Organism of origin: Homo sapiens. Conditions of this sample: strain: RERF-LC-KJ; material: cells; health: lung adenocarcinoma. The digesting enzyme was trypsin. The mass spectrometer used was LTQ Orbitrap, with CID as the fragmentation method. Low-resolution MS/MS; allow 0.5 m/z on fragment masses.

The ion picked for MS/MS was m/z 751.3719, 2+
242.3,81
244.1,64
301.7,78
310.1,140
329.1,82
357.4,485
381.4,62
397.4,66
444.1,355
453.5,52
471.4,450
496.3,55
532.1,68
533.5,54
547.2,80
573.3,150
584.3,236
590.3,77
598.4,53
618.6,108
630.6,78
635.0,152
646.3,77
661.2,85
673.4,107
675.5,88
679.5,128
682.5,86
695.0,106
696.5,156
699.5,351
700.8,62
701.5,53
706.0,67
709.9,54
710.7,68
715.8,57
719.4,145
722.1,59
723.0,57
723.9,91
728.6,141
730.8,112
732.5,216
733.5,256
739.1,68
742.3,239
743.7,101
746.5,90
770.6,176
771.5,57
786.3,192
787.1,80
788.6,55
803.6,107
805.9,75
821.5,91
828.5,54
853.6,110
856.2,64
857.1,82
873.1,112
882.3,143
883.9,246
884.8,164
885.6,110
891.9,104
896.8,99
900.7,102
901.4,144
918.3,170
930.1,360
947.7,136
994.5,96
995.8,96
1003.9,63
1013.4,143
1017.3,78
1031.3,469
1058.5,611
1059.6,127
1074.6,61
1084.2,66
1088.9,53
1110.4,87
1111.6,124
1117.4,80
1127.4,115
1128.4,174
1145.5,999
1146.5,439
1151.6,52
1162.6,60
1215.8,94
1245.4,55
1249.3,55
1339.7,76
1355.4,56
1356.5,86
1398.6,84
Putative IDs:
#1 LDQNLSEEESPIK | almost certain
Precursor mass error: -1.0 ppm | Cleavages seen: 6 of 12 | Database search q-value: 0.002 | Source protein: Fibrous sheath-interacting protein 2 (FSIP2, Q5CZC0) | Order not fixed by the main ion series: D2-N4, S6-E8, P11-K13
Identified fragments: 357.4 -> y3 | 444.1 -> y4 | 573.3 -> y5 | 918.3 -> y8 | 1031.3 -> y9 | 695.0 -> y12 2+ | 471.4 -> b4 | 584.3 -> b5 | 1058.5 -> b9 | 242.3 -> y2-H2O | 1013.4 -> y9-H2O | 1127.4 -> b10-H2O | 329.1 -> a3 | 1117.4 -> a10 | 901.4 -> y8-NH3 or a8 | 1128.4 -> b10-NH3 or y10-NH3 | 1145.5 -> y10 or b10 | 742.3 -> p-H2O 2+ | 1059.6 -> b9 isotope